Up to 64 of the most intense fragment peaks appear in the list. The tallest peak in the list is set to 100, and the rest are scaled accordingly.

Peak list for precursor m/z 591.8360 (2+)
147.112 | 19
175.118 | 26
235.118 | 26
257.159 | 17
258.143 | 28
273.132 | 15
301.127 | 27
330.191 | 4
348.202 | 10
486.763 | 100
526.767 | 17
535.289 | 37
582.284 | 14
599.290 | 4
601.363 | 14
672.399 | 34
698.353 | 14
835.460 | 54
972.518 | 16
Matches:
1. LPHYAGGLVQK - firm, 99%
PTMs: none; Chemical formula: C55H87N15O14; Mass error: +1.5 ppm; Share of listed intensity explained: 84%; Cleavages seen: 6 of 10; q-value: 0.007; Precursor neutral mass: 1181.657 Da; Residues whose order the peaks leave open: G6-Q10
Peak labels: 486.763 is y9^2, 835.460 is y8, 535.289 is y10^2, 672.399 is y7, 258.143 is y2-NH3, 301.127 is internal HY, 235.118 is internal PH, 147.112 is y1, 257.159 is y2-H2O, 972.518 is y9, 273.132 is internal HY-CO, 601.363 is y6, 348.202 is b3, 330.191 is b3-H2O

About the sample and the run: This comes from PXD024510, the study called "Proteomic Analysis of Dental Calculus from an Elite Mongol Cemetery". Sample conditions: organism: Homo sapiens; material: dental calculus (archaeological); extract: SP3 protein extraction, trypsin digest. The digest was prepared with trypsin. Note that the instrument was Q Exactive.